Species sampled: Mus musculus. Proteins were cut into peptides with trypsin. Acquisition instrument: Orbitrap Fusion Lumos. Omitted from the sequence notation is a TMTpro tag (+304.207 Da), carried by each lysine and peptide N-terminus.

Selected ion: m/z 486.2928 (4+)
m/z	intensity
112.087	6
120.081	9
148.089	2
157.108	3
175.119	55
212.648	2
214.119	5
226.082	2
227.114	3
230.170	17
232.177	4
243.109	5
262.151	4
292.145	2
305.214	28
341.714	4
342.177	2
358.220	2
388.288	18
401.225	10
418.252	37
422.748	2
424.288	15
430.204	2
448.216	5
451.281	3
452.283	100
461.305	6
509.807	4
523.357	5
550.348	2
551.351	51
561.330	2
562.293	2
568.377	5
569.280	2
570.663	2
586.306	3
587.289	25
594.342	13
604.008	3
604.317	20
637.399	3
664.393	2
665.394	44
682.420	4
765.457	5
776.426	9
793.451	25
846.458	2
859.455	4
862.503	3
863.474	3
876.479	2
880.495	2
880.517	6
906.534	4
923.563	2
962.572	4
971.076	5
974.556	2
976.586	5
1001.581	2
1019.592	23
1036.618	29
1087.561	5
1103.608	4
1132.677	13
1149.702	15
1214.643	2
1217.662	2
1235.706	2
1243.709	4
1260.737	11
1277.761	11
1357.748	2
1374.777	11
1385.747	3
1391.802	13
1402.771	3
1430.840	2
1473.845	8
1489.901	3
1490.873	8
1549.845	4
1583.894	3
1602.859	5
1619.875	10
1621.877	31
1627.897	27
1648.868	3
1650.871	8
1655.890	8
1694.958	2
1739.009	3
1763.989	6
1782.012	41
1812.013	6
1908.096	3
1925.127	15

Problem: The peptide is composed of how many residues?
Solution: Residues: 11.

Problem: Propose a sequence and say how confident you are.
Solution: FVNQLKGESRR
Probability: 0.99
Also possible: none in contention

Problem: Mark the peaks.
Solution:
b1+	452.283
y1+	175.119
b2+	551.351
b3+	665.394
y3+	418.252
y6+	1036.618
cleaved tag	305.214
b4+	793.451
y5-NH3+	587.289
y6-NH3+	1019.592
y5+	604.317
a1+	424.288
y7+	1149.702
y7-NH3+	1132.677
y9+	1391.802
y9-NH3+	1374.777
y8-NH3+	1260.737
y8+	1277.761
y3-NH3+	401.225
b4-NH3+	776.426
immonium F	120.081
y10+	1490.873
y10-NH3+	1473.845
immonium R-NH3	112.087
a2+	523.357
internal VN	214.119
internal NQ	243.109
a4+	765.457
y6-H2O++	509.807
b5+	906.534
y5-H2O+	586.306
y1-H2O+	157.108
a3+	637.399
internal GESR	430.204
internal VNQ	342.177

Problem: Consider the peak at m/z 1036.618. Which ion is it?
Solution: Ion: y6+. m/z: 1036.618. Corresponds to the last 6 residues (KGESRR), charge 1+.

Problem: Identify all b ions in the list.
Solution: b1, b2, b3, b4 and b5.

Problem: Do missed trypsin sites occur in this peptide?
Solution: Missed cleavage count: 2; located after K6 and R10.

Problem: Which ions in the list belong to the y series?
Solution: y1, y3, y5, y6, y7, y8, y9 and y10.